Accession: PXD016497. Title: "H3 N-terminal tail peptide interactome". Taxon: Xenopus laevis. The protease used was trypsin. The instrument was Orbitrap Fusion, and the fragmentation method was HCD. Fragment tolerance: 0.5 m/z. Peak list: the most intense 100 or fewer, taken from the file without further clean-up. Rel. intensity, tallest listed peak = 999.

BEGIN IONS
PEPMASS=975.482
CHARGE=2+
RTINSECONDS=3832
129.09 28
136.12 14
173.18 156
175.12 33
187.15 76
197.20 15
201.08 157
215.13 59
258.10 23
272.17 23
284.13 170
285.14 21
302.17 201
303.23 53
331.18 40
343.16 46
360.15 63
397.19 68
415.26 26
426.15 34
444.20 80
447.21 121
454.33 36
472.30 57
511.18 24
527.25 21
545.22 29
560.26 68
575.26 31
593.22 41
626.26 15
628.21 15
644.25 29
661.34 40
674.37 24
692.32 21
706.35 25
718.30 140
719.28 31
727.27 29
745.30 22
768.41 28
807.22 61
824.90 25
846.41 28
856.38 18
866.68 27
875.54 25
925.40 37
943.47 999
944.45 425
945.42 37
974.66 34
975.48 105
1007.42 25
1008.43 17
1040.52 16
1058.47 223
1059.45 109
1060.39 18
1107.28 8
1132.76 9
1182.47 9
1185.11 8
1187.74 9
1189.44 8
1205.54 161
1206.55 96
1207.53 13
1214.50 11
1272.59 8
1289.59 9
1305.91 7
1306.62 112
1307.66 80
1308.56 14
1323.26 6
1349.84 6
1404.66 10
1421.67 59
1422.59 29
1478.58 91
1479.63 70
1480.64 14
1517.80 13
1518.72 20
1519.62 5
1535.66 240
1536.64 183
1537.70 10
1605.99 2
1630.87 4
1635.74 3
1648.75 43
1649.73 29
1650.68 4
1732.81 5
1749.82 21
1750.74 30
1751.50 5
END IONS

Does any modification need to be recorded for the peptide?
None.

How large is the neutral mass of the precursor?
The neutral mass is 1948.949 Da, from (m/z − 1.00728) × 2.

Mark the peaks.
| m/z | ion |
|---|---|
| 173.18 | a2 |
| 175.12 | y1 |
| 201.08 | b2 |
| 284.13 | b3-H2O |
| 302.17 | b3 |
| 343.16 | y4-NH3 |
| 360.15 | y4 |
| 397.19 | b4-H2O |
| 415.26 | b4 |
| 444.20 | a5 |
| 447.21 | y5 |
| 454.33 | b5-H2O |
| 511.18 | b6-H2O |
| 560.26 | y6 |
| 661.34 | y7 |
| 718.30 | y8 |
| 719.28 | y8 M+1 |
| 727.27 | b8-H2O |
| 745.30 | b8 |
| 768.41 | y16++ |
| 824.90 | y17++ |
| 846.41 | y9 |
| 875.54 | y18++ |
| 925.40 | y10-H2O |
| 943.47 | y10 |
| 944.45 | y10 M+1 |
| 1007.42 | b10 |
| 1008.43 | b10 M+1 |
| 1058.47 | y11 |
| 1059.45 | y11 M+1 |
| 1205.54 | y12 |
| 1206.55 | y12 M+1 |
| 1214.50 | b12-H2O |
| 1306.62 | y13 |
| 1307.66 | y13 M+1 |
| 1421.67 | y14 |
| 1422.59 | y14 M+1 |
| 1478.58 | y15 |
| 1479.63 | y15 M+1 |
| 1535.66 | y16 |
| 1536.64 | y16 M+1 |
| 1648.75 | y17 |
| 1649.73 | y17 M+1 |
| 1749.82 | y18 |

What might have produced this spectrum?
  TVTLGGDTFDPQGTLSGGAR [almost certain]

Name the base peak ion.
The signal at m/z 943.47 is annotated y10: the last 10 residues (PQGTLSGGAR), charge 1+.

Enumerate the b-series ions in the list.
b2, b3, b4, b8 and b10.